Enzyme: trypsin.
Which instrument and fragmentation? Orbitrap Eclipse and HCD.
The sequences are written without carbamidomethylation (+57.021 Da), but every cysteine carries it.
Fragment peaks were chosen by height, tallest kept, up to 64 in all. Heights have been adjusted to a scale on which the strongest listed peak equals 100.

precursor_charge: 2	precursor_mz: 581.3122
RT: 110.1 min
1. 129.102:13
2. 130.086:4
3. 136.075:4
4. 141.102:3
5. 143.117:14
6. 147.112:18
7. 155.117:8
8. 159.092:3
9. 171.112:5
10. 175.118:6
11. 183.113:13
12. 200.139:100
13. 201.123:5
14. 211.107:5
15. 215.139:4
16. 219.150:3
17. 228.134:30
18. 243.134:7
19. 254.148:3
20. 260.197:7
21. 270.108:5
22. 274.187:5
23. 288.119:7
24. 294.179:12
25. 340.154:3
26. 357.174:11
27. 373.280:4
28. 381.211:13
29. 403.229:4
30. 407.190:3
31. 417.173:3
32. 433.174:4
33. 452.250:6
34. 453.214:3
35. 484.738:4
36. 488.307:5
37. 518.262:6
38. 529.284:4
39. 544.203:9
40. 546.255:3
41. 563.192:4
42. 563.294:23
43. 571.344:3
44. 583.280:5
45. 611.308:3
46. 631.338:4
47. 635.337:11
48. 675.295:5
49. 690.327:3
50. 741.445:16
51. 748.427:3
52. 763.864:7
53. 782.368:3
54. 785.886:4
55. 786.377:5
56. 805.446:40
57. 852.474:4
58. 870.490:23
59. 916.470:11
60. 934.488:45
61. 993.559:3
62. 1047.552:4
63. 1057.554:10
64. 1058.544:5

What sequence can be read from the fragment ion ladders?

Converting the precursor at m/z 581.3122 (2+) to neutral mass gives 1160.610 Da.

The y series goes from the C-terminus, and its starting value is water plus a proton (19.018):
y1 147.112: +128.094 = K
y2 260.197: +113.085 = L/I
y3 373.280: +113.083 = L/I
y4 488.307: +115.027 = D
y5 635.337: +147.030 = M(+15.99)
y6 748.427: +113.090 = L/I
y7 805.446: +57.019 = G
y8 934.488: +129.042 = E
From the last y ion up to MH+: 227.13 = tentatively A + R, or L/I + N, or Q + V, order unknown

From the N-terminus, the b series, with one proton (1.007) as its origin:
b2 228.134: +227.127 = tentatively A + R, or L/I + N, or Q + V, order unknown
b3 357.174: +129.040 = E

What the steps support is <gap 227.127>EGLM[Oxidation]DLLK; they leave the rest open. Each L may be isoleucine.

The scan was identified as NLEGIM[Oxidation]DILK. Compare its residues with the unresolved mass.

NL weighs 227.127, for the gap of 227.127.
The whole peptide comes to 1160.611 Da, against 1160.610 measured.

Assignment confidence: very high, 99%
Assigned peaks:
147.112: y1
260.197: y2
373.280: y3
488.307: y4
635.337: y5
748.427: y6
805.446: y7
403.229: y7^2+
934.488: y8
228.134: b2
357.174: b3
129.102: y1-H2O
130.086: y1-NH3
571.344: y5-CH4SO
741.445: y7-CH4SO
870.490: y8-CH4SO
916.470: y8-H2O
211.107: b2-NH3
340.154: b3-NH3
200.139: a2
143.117: int GI-CO
171.112: int GI
215.139: int LE-CO
243.134: int LE
433.174: int GIM[Oxidation]D